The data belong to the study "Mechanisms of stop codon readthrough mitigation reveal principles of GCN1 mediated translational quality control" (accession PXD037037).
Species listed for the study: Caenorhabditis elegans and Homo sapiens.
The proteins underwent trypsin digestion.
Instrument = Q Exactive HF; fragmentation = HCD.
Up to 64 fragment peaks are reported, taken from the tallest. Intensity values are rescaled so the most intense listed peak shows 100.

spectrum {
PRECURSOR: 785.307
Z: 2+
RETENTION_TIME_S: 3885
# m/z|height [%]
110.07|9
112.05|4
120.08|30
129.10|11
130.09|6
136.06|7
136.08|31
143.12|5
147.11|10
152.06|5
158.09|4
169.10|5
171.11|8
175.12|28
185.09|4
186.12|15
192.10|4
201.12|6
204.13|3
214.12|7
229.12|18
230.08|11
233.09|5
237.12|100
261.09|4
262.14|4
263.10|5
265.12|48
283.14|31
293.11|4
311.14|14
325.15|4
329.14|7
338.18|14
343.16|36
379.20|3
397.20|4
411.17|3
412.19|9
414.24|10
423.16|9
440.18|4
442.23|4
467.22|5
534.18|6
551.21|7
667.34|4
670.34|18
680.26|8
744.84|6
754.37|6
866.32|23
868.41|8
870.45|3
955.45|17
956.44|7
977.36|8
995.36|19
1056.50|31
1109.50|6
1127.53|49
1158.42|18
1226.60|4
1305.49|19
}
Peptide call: TYFYEGEEQ[Deamidated]C[Carbamidomethyl]DK
P(correct): 75%
Observed mass: 1568.599 Da
Labelled peaks: 237.12 = a2, 265.12 = b2, 283.14 = internal YF-CO, 136.08 = Y immonium, 120.08 = F immonium, 866.32 = y7, 995.36 = y8, 1305.49 = y10, 1158.42 = y9, 311.14 = internal YF, 129.10 = y1-H2O, 147.11 = y1, 412.19 = b3, 680.26 = y5, 977.36 = y8-H2O, 551.21 = y4, 130.09 = y1-NH3, 534.18 = y4-NH3, 293.11 = internal YE, 262.14 = y2